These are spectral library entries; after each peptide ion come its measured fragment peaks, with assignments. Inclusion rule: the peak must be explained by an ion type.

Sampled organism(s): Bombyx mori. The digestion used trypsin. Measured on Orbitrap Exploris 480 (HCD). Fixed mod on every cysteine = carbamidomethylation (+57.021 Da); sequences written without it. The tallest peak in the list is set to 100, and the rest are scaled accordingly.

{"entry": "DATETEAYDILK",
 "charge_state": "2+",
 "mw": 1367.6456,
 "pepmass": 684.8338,
 "ions": [[147.113,56,"y1"],[159.077,92,"a2"],[187.072,75,"b2"],[260.198,37,"y2"],[270.109,58,"b3-H2O"],[288.120,31,"b3"],[350.137,24,"internal AYD"],[373.282,24,"y3"],[399.148,17,"b4-H2O"],[479.177,12,"internal EAYD"],[488.313,31,"y4"],[651.374,31,"y5"],[722.412,54,"y6"],[851.453,45,"y7"],[952.502,100,"y8"],[1063.536,15,"y9-H2O"],[1081.546,32,"y9"],[1182.598,26,"y10"]]}
Confidence: almost certain